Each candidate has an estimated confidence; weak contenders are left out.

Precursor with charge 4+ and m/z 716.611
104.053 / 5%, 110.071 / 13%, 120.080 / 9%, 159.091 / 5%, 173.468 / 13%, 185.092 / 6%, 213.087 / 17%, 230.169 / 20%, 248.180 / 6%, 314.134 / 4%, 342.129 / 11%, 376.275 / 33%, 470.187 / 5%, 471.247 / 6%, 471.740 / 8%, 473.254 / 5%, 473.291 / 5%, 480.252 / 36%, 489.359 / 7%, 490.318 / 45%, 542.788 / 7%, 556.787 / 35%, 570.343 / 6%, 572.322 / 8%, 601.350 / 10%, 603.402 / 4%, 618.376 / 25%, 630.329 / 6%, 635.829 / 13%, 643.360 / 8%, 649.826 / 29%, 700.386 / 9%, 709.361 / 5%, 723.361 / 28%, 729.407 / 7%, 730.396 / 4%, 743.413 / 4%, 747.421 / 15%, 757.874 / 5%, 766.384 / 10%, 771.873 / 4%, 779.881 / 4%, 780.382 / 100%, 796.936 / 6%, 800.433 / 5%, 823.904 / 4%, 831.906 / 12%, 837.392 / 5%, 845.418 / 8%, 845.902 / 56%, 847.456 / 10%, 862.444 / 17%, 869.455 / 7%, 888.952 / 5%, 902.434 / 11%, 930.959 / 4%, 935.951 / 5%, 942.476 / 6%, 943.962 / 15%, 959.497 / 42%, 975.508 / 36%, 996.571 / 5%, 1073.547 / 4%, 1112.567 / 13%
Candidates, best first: {"(tmt)-ENVAGFQHWFNMLTPDEQNK(tmt)": "99%"}
Modified residues: a TMT 6/10/11-plex tag on the N-terminus and a TMT 6/10/11-plex tag on K20
Calculated mass: 2862.4165 Da
Protein: Importin N-terminal domain-containing protein (CTHT_0036850, G0S7M4)
Protein positions: 1001-1020
Protein's organism: Chaetomium thermophilum
Observed mass: 2862.415 Da
Order not shown by the fragments: E1-N2, L13-T14
Explained peaks: 780.382 (b11^2) | 845.902 (b12^2) | 490.318 (y2) | 959.497 (y6) | 480.252 (y6^2) | 975.508 (b7) | 556.787 (b8^2) | 376.275 (y1) | 649.826 (b9^2) | 723.361 (b10^2) | 618.376 (y3) | 230.169 (cleaved tag) | 862.444 (y5) | 213.087 (int PD) | 747.421 (y4) | 943.962 (b14-H2O^2) | 1112.567 (b8) | 110.071 (H immonium) | 342.129 (int PDE) | 601.350 (y3-NH3) | 847.456 (b6) | 120.080 (F immonium) | 700.386 (b5) | 572.322 (b3) | 845.418 (y5-NH3) | 643.360 (b4) | 471.740 (y6-NH3^2) | 729.407 (y4-H2O) | 471.247 (y6-H2O^2) | 185.092 (int PD-CO) | 942.476 (y6-NH3) | 159.091 (W immonium) | 470.187 (int PDEQ) | 473.254 (b2) | 837.392 (b12-NH3^2) | 104.053 (M immonium) | 473.291 (y2-NH3) | 935.951 (y13-H2O^2) | 314.134 (int TPD) | 771.873 (b11-NH3^2) | 730.396 (y4-NH3)

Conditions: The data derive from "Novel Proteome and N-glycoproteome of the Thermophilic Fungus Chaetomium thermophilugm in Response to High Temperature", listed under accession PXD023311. Sampled organism(s): Thermochaetoides thermophila. Conditions of this sample: strain: CGMCC 3.17990; material: mycelium; medium: CCM medium; time: 3 days growth; temperature: 30, 50 and 55 °C mixed in one TMT set; fraction: 8. Peptides were produced with trypsin as the protease. The instrument was Q Exactive Plus, and the fragmentation method was HCD.